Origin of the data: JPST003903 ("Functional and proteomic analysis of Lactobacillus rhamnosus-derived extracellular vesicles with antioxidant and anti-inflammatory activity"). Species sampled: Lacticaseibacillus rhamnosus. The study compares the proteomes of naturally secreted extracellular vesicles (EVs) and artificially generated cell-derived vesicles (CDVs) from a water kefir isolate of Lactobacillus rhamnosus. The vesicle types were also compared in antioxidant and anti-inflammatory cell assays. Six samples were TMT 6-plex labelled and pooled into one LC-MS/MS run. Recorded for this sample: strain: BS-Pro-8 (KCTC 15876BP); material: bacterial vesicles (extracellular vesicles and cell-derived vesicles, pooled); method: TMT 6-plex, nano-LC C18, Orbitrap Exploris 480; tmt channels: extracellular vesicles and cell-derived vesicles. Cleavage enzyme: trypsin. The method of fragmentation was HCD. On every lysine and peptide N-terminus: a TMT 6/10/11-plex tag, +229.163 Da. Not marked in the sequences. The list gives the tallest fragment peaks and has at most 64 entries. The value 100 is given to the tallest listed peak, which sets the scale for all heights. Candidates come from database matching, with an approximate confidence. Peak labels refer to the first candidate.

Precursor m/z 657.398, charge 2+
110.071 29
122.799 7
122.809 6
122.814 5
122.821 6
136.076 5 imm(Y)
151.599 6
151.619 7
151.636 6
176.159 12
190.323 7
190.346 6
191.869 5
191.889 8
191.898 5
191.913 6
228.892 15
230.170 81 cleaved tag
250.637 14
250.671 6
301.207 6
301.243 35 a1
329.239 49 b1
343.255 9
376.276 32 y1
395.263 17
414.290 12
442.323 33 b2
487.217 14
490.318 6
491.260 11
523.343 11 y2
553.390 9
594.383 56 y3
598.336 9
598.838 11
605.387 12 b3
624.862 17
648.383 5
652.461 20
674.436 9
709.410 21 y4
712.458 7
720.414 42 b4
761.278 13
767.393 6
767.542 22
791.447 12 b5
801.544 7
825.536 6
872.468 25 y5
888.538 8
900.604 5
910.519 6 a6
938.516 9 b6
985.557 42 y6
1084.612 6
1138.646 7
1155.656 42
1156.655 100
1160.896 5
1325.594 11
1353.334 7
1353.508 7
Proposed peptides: {"VLYN[Deamidated]AFK": "confident, 99%"}
Modified residues: deamidation on N4 | Elemental formula: C58[13C]8H102N10[15N]2O15 | Matched intensity: 45% | Cleavages seen: 6 of 6 | Precursor neutral mass: 1312.781 Da | Order not fixed by the main ion series: none